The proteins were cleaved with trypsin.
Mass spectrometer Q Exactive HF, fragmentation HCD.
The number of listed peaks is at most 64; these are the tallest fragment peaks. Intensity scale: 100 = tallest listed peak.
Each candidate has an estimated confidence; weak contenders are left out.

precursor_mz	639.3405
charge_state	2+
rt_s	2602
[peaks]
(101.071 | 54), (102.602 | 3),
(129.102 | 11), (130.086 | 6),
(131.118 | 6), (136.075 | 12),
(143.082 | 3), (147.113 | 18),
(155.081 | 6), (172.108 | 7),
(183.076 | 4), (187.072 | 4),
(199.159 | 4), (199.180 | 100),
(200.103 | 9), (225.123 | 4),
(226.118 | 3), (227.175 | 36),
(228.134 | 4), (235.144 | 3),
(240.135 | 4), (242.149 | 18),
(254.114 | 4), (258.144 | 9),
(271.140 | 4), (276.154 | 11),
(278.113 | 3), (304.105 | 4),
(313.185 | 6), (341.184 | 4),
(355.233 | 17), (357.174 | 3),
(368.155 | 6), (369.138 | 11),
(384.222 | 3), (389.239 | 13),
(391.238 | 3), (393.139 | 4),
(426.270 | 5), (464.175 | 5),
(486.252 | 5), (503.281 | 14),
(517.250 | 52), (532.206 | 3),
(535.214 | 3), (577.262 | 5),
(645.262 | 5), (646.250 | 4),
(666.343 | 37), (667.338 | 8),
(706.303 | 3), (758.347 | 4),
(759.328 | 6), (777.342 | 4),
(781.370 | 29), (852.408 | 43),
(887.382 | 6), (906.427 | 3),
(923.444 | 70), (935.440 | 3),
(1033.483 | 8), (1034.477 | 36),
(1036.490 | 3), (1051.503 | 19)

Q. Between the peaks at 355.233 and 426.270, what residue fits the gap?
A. The observed gap, 71.037, agrees with the residue mass of alanine (A), 71.037.

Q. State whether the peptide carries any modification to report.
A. Modifications to report: none.

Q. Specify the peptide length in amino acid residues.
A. 11 residues in total.

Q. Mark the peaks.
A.
mz,ion
147.11,y1
276.15,y2
389.24,y3
503.28,y4
666.34,y5
781.37,y6
852.41,y7
923.44,y8
1051.50,y9
227.18,b2
355.23,b3
426.27,b4
129.10,y1-H2O
130.09,y1-NH3
258.14,y2-H2O
486.25,y4-NH3
906.43,y8-NH3
1033.48,y9-H2O
1034.48,y9-NH3
517.25,y9-H2O++
199.18,a2
143.08,int(AA)
172.11,int(QA-CO)
187.07,int(AD)
200.10,int(QA)
228.13,int(NL)
242.15,int(LQ)
271.14,int(QAA)
278.11,int(YN)
313.19,int(LQA)
357.17,int(NLE)
384.22,int(LQAA)
393.14,int(DYN)
464.18,int(ADYN)
101.07,immonium Q
136.08,immonium Y

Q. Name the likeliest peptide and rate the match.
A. LLQAADYNLEK
Assignment confidence: 99%

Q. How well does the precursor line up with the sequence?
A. Expected m/z 639.3404; deviation +0.1 ppm.

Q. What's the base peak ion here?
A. m/z 199.180 corresponds to a2, i.e. the first 2 residues (LL), charge 1+, minus CO.